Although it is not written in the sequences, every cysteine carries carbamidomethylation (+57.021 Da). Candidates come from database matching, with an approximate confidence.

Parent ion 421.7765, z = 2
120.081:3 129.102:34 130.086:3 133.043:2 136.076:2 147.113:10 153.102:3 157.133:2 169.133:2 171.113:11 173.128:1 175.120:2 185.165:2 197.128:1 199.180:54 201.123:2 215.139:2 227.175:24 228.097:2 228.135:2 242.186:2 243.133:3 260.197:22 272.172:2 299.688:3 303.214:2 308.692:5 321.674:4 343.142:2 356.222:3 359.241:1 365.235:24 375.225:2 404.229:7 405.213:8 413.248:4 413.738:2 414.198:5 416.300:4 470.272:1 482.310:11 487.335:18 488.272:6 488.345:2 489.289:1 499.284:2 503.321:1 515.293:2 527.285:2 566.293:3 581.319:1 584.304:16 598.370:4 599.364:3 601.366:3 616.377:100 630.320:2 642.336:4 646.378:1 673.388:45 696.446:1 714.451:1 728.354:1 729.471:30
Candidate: ILEALRK
Conf.: near certain
Elemental formula: C38H71N11O10 | Monoisotopic mass: 841.5385 Da | Precursor mass error: -0.1 ppm | Cleavages seen: 6 of 6
Annotated peaks: 129.102 is y1-18, 130.086 is y1-17, 147.113 is y1, 199.180 is a2, 215.139 is LE-28 internal, 227.175 is b2, 243.133 is LE internal, 299.688 is y5-18(2+), 303.214 is y2, 308.692 is y5(2+), 356.222 is b3, 365.235 is y6(2+), 416.300 is y3, 470.272 is EALR internal, 487.335 is y4, 598.370 is y5-18, 616.377 is y5, 696.446 is b6, 729.471 is y6

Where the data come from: Experimental condition: run type: standard. Fragmentation type: HCD. Origin: chemical peptide synthesis.